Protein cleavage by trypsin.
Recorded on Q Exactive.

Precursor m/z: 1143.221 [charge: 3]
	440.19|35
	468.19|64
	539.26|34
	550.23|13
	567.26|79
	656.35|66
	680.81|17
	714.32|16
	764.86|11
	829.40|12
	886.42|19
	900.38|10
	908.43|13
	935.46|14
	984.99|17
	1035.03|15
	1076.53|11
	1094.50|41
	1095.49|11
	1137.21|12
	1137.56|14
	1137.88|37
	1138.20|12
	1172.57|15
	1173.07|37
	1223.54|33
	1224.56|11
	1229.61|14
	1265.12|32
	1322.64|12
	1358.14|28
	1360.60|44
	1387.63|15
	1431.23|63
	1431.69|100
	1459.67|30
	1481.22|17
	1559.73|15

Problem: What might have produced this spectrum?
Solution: SENHVFADAIGHHIQNVVVHEGEHDSHGSIR
Confidence: near certain, 99%

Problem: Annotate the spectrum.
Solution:
* 440.19 = a4
* 468.19 = b4
* 539.26 = a5
* 550.23 = b5-NH3
* 567.26 = b5
* 656.35 = y6
* 680.81 = y12++
* 714.32 = b6
* 764.86 = b14++
* 829.40 = y15++
* 886.42 = y16++
* 900.38 = b8
* 908.43 = y8
* 935.46 = b17++
* 984.99 = b18++
* 1094.50 = y10
* 1137.21 = precursor-H2O+++
* 1137.56 = precursor-NH3+++
* 1172.57 = y21++
* 1173.07 = y21++ 13C
* 1223.54 = y11
* 1360.60 = y12
* 1459.67 = y13